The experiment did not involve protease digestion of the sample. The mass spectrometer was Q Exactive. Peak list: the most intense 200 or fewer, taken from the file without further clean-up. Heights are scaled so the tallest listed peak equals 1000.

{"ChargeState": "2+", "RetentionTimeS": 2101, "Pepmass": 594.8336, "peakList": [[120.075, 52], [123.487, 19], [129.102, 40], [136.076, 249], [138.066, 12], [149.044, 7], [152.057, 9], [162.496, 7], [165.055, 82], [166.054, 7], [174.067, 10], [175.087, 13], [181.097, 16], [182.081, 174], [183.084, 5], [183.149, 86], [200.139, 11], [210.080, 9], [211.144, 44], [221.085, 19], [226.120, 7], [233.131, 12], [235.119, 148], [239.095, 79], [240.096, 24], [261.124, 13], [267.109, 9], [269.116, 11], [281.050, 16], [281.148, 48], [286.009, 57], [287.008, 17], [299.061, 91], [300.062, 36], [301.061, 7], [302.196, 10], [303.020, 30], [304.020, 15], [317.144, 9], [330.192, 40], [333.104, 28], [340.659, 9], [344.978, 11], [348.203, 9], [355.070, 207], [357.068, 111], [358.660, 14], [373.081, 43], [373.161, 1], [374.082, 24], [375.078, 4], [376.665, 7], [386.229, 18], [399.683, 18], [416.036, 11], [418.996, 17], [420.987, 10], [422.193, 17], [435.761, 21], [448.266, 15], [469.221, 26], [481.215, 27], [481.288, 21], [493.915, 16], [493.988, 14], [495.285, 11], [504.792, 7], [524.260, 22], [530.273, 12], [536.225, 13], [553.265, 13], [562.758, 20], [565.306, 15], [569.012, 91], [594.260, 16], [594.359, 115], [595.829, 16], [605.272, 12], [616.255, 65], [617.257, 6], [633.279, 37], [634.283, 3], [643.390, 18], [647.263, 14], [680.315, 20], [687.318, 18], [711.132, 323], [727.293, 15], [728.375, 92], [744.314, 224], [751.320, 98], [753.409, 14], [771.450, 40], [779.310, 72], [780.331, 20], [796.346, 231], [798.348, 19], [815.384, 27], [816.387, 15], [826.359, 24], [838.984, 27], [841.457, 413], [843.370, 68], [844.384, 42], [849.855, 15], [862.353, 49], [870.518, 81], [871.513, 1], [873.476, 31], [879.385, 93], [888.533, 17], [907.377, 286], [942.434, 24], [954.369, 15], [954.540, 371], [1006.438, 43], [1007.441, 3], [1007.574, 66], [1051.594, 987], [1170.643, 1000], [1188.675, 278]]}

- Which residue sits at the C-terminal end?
  Tyrosine (Y).

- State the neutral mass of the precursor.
  Take the m/z, subtract 1.00728, multiply what remains by 2, and you get 1187.653 Da.

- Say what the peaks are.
  182.081 -> y1, 281.148 -> y2, 565.306 -> y5, 728.375 -> y6, 841.457 -> y7, 954.540 -> y8, 1051.594 -> y9, 235.119 -> b2, 348.203 -> b3, 1007.574 -> b9, 330.192 -> b3-H2O, 495.285 -> b9-H2O^2+, 643.390 -> int(PIIYR), 136.076 -> Imm-Y, 183.084 -> y1 iso1

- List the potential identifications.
  HPIIYRGAVY
Posterior probability: 99%
Looks chimeric with: YPAHM[+15.9949]YQVY/2 at m/z 594.26, with 261.124 -> b2, 469.221 -> b4, 616.255 -> b5, 907.377 -> b7, 1006.438 -> b8